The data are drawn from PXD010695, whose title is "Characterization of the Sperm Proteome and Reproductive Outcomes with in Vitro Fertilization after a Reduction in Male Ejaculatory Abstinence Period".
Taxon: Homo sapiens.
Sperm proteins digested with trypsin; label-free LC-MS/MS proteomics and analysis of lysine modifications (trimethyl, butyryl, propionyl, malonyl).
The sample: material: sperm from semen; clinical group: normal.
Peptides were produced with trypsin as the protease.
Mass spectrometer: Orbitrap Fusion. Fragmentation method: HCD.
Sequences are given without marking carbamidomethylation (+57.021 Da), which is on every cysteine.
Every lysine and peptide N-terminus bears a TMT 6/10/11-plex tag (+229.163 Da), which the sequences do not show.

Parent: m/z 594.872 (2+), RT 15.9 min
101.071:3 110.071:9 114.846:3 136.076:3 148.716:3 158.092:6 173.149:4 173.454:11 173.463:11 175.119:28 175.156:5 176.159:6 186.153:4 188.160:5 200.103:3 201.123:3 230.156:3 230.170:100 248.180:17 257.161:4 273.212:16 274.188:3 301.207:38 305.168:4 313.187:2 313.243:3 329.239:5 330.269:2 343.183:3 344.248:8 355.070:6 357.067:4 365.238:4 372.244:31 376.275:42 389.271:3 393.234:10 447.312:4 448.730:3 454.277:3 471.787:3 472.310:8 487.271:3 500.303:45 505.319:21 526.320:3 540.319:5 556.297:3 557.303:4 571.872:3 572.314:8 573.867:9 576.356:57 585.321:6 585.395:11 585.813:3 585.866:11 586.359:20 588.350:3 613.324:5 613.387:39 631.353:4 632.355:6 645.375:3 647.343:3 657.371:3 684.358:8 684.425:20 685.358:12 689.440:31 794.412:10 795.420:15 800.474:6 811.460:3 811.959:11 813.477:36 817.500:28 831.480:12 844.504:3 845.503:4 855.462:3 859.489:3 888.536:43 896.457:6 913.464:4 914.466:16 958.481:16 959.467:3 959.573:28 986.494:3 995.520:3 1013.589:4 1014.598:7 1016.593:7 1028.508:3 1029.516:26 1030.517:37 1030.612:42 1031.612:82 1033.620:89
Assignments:
101.071: imm Q
230.170: tag ion
273.212: a1
301.207: b1
313.187: internal AQI
344.248: a2
372.244: b2
376.275: y1
472.310: a3
500.303: b3
505.319: y2
576.356: y3
585.395: a4
585.866: prec-H2O^2
586.359: prec-NH3^2
613.387: b4
684.425: b5
689.440: y4
800.474: y5-NH3
817.500: y5
888.536: y6
Sequence: AAQIAEK - 99%
PTMs: only the fixed ones | Matched intensity: 44% | Cleavages seen: 6 of 6 | Observed mass: 1187.729 Da | Order not shown by the fragments: none
Apparently also in the isolation window: YYGAQTVR, 2+, precursor 593.83. Ions: y1 175.119, y2 274.188, b2 556.297, y6 631.353, b4 684.358, y7 794.412, b6 913.464